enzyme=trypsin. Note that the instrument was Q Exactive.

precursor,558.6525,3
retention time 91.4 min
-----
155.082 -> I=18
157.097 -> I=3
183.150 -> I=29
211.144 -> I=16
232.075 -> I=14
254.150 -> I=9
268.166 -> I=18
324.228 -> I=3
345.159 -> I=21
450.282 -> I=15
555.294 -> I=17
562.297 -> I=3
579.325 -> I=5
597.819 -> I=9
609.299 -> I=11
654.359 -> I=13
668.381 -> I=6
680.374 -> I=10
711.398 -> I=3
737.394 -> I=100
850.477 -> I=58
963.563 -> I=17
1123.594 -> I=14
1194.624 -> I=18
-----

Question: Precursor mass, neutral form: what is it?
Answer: First m/z − 1.00728, then × 3: 1672.936 Da.

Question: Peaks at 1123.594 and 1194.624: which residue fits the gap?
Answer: gap=71.030; residue=alanine (A); residue mass=71.037

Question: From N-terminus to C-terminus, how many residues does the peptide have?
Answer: Number of residues: 15.

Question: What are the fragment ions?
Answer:
internal GP	155.08
b2	157.10
internal PL-CO	183.15
internal PL	211.14
internal AC(+57.02)	232.08
b3	254.15
internal GPL	268.17
internal PLL	324.23
internal LAC(+57.02)	345.16
y3	450.28
internal PLLAC(+57.02)	555.29
y9++	562.30
y4	579.33
y10++	597.82
y11++	654.36
internal PLLAC(+57.02)I	668.38
y5	680.37
y6	737.39
y7	850.48
y8	963.56
y9	1123.59
y10	1194.62

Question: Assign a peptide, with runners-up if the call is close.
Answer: VGPLLAC(+57.02)IIGTQ(+0.98)FRK
Certainty: high, 99%
Other candidates: n/a